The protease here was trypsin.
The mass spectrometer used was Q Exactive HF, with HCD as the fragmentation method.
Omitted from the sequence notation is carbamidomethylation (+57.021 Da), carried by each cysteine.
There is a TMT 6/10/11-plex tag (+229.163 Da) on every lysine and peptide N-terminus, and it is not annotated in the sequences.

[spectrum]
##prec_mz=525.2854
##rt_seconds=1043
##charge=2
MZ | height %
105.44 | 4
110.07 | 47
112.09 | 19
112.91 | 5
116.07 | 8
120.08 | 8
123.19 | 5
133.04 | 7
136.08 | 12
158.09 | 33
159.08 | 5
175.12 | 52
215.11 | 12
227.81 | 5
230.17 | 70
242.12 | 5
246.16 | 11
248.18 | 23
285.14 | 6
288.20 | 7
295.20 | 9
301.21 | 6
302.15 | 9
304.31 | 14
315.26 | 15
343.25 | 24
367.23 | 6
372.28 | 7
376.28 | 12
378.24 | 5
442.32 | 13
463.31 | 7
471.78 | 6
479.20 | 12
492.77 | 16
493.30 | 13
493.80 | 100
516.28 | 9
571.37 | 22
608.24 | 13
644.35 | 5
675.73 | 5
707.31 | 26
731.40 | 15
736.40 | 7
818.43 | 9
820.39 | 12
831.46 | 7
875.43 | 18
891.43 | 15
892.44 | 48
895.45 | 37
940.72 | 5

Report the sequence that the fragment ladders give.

In neutral form, the 2+ precursor at m/z 525.2854 has a mass of 1048.556 Da.

The y series is read from the C-terminus and starts from water plus a proton (19.018):
y1 175.12: +156.10 = R
y? 479.20: +304.08 = residues not identified by this step
y? 608.24: +129.04 = E
y? 707.31: +99.07 = V
From the final y ion to the whole peptide (MH+): 342.25 = L/I with the terminal +229.16

Reading the b ions from the N-terminus, with a proton (1.007) as the start:
b1 343.25: +342.24 = L/I with the terminal +229.16
b2 442.32: +99.07 = V
b3 571.37: +129.05 = E
b4 731.40: +160.03 = C(+57.02)
b5 818.43: +87.03 = S
From the last b ion to the whole peptide (MH+ - H2O): 213.12 = possibly G + R, or N + V

Joining the ladders at b 818.43 and y 175.12: 57.02 = G

Peptide match LVECSGR; calc. mass 1048.554 Da. The steps do not tell L from I, so the letters chosen there are not shown by the ladders.

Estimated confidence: high, 99%
Assignments: 175.12 -> y1 +R, 479.20 -> y4 +CSG, 608.24 -> y5 +E, 707.31 -> y6 +V, 343.25 -> b1 +L, 442.32 -> b2 +V, 571.37 -> b3 +E, 731.40 -> b4 +C, 818.43 -> b5 +S, 158.09 -> y1-NH3, 215.11 -> y2-NH3, 302.15 -> y3-NH3, 315.26 -> a1, 516.28 -> precursor-H2O²⁺, 112.09 -> R-NH3 immonium, 133.04 -> C(cam) immonium, 230.17 -> intact tag